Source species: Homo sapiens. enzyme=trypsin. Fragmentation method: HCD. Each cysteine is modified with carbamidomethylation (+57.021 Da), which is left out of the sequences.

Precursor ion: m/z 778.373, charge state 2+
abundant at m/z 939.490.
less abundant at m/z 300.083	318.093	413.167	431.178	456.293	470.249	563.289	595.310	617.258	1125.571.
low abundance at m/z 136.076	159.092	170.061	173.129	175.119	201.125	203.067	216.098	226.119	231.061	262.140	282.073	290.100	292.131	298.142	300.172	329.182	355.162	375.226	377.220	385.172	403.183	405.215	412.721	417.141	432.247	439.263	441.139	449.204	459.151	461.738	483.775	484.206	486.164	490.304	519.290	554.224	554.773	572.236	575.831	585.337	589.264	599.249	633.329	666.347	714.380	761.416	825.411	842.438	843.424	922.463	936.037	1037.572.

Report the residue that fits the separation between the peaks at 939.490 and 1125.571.
It works out to 186.081, which fits tryptophan (W) (residue mass 186.079).

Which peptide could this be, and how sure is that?
1) DDSIWPQEEPAIR [99%]

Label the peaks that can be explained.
{"y1": 175.12, "y4": 456.29, "y5": 585.34, "y6": 714.38, "y7": 842.44, "y8": 939.49, "y8++": 470.25, "y9": 1125.57, "y9++": 563.29, "b2": 231.06, "b3": 318.09, "b4": 431.18, "b5": 617.26, "y4-NH3": 439.26, "y7-NH3": 825.41, "y7-H2O++": 412.72, "y8-NH3": 922.46, "y8-NH3++": 461.74, "y9-NH3++": 554.77, "b3-H2O": 300.08, "b4-H2O": 413.17, "b5-H2O": 599.25, "a2": 203.07, "a3": 290.10, "a4": 403.18, "a5": 589.26, "internal SI-CO": 173.13, "internal SI": 201.13, "internal PQ": 226.12, "internal EPA": 298.14, "internal IW": 300.17, "internal PQE": 355.16, "internal PQEE": 484.21, "imm(W)": 159.09}

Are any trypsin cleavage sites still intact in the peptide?
None present.

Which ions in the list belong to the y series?
y1, y4, y5, y6, y7, y8 and y9.